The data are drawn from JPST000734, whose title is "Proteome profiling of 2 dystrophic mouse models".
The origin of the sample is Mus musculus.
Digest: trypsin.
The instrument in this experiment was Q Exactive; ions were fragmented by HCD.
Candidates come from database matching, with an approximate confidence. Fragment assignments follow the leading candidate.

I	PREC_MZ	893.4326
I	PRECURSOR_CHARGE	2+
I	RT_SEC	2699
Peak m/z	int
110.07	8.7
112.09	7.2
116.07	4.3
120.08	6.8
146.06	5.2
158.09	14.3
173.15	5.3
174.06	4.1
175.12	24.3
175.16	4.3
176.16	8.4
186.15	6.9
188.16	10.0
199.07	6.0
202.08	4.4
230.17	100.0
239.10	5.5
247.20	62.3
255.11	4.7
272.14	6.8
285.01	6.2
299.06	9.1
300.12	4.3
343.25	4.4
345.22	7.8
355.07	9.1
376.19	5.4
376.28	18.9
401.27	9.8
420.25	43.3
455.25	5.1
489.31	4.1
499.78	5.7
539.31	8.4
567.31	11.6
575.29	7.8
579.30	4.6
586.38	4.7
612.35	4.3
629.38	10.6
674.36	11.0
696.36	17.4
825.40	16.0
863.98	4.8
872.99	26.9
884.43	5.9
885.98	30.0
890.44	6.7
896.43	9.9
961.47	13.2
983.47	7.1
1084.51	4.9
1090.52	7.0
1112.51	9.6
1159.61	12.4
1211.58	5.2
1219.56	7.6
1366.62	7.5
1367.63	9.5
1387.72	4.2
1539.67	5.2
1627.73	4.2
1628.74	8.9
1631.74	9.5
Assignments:
| m/z | ion |
|---|---|
| 175.12 | y(1) |
| 376.19 | y(3) |
| 575.29 | y(5) |
| 674.36 | y(6) |
| 890.44 | y(8) |
| 961.47 | y(9) |
| 1090.52 | y(10) |
| 1219.56 | y(11) |
| 1366.62 | y(12) |
| 420.25 | b(1) |
| 567.31 | b(2) |
| 696.36 | b(3) |
| 825.40 | b(4) |
| 896.43 | b(5) |
| 983.47 | b(6) |
| 1112.51 | b(7) |
| 1211.58 | b(8) |
| 158.09 | y(1)-17 |
| 272.14 | y(2)-17 |
| 539.31 | a(2) |
| 1084.51 | a(7) |
| 884.43 | p-18^2 |
| 112.09 | imm R-17 |
| 120.08 | imm F |
| 230.17 | whole tag |
Proposed peptide: (+229.16)-W(+3.99)FEEASEVAQSNR
Reliability: 0.90
PTMs: a TMT 6/10/11-plex tag on the N-terminus and oxidation to kynurenine on W1 | Formula: C74[13C]4H117N20[15N]O27 | Calculated monoisotopic mass: 1784.8532 Da | Precursor mass error: -1.4 ppm | Backbone bonds with an ion: 10 of 12 | Organism: Mus musculus | Residues the ladder does not order: A9-Q10, S11-N12